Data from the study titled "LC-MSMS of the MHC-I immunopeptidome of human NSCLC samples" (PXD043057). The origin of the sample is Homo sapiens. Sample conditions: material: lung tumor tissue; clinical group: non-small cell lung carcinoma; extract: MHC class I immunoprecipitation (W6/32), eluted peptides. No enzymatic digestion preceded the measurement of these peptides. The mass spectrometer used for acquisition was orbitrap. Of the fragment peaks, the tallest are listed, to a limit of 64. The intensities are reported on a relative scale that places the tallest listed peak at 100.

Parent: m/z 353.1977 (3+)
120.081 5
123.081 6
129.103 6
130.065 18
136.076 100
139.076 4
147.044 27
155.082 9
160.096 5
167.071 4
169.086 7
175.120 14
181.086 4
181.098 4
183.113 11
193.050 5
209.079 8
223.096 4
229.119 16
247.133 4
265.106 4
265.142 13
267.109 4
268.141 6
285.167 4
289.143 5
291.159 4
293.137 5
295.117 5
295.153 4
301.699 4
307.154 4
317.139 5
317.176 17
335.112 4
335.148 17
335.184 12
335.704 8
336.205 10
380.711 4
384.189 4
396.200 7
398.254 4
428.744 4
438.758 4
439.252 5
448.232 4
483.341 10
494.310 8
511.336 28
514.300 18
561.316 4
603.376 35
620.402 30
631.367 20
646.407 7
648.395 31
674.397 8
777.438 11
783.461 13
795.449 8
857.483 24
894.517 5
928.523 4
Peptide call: YQRLLHEV 0.99
Modifications: none
Chemical formula: C48H76N14O13
Monoisotopic mass: 1056.5716 Da
Precursor error: -0.3 ppm
Share of listed intensity explained: 28%
Bond coverage: 5 of 7
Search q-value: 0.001
Species: Homo sapiens
Neutral mass: 1056.571 Da
Residues the ladder does not order: Q2-R3, E7-V8
Fragment assignments:
120.081 5 ?
123.081 6 ?
129.103 6 ?
130.065 18 ?
136.076 100 imm(Y)
139.076 4 ?
147.044 27 ?
155.082 9 ?
160.096 5 ?
167.071 4 ?
169.086 7 ?
175.120 14 ?
181.086 4 ?
181.098 4 ?
183.113 11 ?
193.050 5 ?
209.079 8 ?
223.096 4 ?
229.119 16 y2-H2O
247.133 4 y2
265.106 4 ?
265.142 13 ?
267.109 4 ?
268.141 6 ?
285.167 4 ?
289.143 5 ?
291.159 4 ?
293.137 5 ?
295.117 5 ?
295.153 4 ?
301.699 4 ?
307.154 4 ?
317.139 5 ?
317.176 17 ?
335.112 4 ?
335.148 17 ?
335.184 12 ?
335.704 8 ?
336.205 10 ?
380.711 4 ?
384.189 4 y3
396.200 7 ?
398.254 4 internal QRL
428.744 4 ?
438.758 4 y7-H2O²⁺
439.252 5 y7-NH3²⁺
448.232 4 b3
483.341 10 ?
494.310 8 ?
511.336 28 internal QRLL
514.300 18 ?
561.316 4 b4
603.376 35 ?
620.402 30 ?
631.367 20 ?
646.407 7 a5
648.395 31 ?
674.397 8 b5
777.438 11 ?
783.461 13 ?
795.449 8 ?
857.483 24 ?
894.517 5 y7
928.523 4 ?